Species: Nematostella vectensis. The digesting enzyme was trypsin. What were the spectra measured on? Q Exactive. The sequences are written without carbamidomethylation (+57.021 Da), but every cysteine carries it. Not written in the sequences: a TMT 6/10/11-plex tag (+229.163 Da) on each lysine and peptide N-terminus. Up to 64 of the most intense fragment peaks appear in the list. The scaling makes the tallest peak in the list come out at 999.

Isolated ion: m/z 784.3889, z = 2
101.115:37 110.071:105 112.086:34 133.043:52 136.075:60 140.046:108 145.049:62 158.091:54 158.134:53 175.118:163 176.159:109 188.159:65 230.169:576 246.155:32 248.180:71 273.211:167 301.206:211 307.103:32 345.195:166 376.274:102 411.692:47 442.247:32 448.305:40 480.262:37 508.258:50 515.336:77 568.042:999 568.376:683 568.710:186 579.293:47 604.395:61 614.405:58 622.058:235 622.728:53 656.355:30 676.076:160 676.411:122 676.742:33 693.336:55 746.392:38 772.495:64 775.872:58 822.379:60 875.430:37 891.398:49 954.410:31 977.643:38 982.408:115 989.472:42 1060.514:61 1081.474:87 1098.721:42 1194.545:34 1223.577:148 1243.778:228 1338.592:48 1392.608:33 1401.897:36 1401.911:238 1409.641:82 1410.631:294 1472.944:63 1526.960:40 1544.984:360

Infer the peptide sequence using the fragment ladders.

Precursor: m/z 784.3889; charge: 2+; neutral mass: 1566.763 Da.

For the y series, read from the C-terminus and start from water plus a proton (19.018):
y1 175.118: +156.100 = R
y2 246.155: +71.037 = A
y 746.392: +500.237 = unidentified residues
y 875.430: +129.038 = E
y 989.472: +114.042 = N
y 1060.514: +71.042 = A
y 1223.577: +163.063 = Y
The whole peptide (MH+) lies 344.19 above the last y ion, matching D with the terminal +229.16

From the N-terminus, the b series, with one proton (1.007) as its origin:
b1 345.195: +344.188 = D with the terminal +229.16
b2 508.258: +163.063 = Y
b3 579.293: +71.035 = A
b4 693.336: +114.043 = N
b5 822.379: +129.043 = E
b6 982.408: +160.029 = C(+57.02)
b7 1081.474: +99.066 = V

Between the cleavages of b 1081.474 and y 246.155, by the precursor mass: 241.15 = perhaps L/I + Q (order unknown)

What the steps support is DYANECV<gap 241.15>AR; they leave the rest open.

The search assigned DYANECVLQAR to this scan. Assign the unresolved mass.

- LQ: calculated 241.143, observed 241.15
Calculated mass 1566.766 Da; observed 1566.763 Da.

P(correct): 99%
Fragment annotation:
ion	m/z
cleaved tag	230.169
b1	345.195
y1	175.118
y10	1223.577
b6	982.408
b7	1081.474
y9	1060.514
b5	822.379
Imm-Y	136.075
prec-NH3++	775.872
b4	693.336
y1-NH3	158.091
Imm-C(cam)	133.043
b2	508.258
b3	579.293
y8	989.472
y6	746.392
y7	875.430
a2	480.262
Imm-R-NH3	112.086
y2	246.155
a6	954.410